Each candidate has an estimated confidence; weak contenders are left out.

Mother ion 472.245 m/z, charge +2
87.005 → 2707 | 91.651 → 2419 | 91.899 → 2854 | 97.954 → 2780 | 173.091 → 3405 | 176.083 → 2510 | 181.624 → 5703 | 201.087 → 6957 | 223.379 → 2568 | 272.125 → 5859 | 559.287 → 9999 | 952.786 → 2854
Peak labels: 559.287 y(5), 201.087 b(2), 272.125 b(3), 173.091 a(2)
Match: AEALPESAR (75%)
Observed mass: 942.475 Da

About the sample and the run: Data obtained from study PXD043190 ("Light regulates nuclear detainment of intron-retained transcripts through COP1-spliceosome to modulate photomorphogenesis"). Sample species: Arabidopsis thaliana. The study asks how light and the E3 ligase COP1 control intron retention and nuclear detainment of intron-retained transcripts through the spliceosome during Arabidopsis seedling photomorphogenesis. For this proteomics part, tagged dominant cop1-6 suppressor proteins (DCS1–DCS6) were immunoprecipitated from overexpression lines, and co-purified proteins were identified to define the DCS interactomes and their links to the spliceosome. The digesting enzyme was trypsin. Fragment spectra were generated by HCD and measured on Orbitrap Fusion.